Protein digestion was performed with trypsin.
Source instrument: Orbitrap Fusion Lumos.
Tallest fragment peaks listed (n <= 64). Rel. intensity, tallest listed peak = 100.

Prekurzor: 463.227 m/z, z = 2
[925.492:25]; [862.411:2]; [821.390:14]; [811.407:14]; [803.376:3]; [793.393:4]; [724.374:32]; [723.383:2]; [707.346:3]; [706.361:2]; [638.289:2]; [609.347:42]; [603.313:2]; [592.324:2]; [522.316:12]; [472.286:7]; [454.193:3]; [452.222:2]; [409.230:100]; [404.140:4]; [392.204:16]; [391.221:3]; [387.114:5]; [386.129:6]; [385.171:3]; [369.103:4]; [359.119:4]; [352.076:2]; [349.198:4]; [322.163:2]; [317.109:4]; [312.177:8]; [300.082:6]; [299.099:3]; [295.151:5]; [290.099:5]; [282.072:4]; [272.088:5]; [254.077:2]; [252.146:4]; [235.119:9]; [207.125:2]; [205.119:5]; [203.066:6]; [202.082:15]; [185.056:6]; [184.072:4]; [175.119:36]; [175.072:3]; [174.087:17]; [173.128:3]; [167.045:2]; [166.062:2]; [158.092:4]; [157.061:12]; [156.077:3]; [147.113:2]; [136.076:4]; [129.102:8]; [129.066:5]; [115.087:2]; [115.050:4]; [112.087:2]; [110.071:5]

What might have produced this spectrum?
1) NSDSLPHR (confidence 99%)

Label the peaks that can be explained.
immonium H 110.071
immonium R-NH3 112.087
y1-NH3 158.092
a2 174.087
internal-SD-CO 175.072
y1 175.119
b2-H2O 184.072
b2-NH3 185.056
b2 202.082
internal-SD 203.066
internal-PH-CO 207.125
internal-PH 235.119
internal-SDS-H2O 272.088
internal-SDS 290.099
y2-NH3 295.151
b3-H2O 299.099
b3-NH3 300.082
y2 312.177
b3 317.109
b4-H2O 386.129
b4-NH3 387.114
y3-H2O 391.221
y3-NH3 392.204
b4 404.140
y3 409.230
y4 522.316
y5-NH3 592.324
y5 609.347
y6-H2O 706.361
y6-NH3 707.346
y6 724.374
y7-H2O 793.393
y7 811.407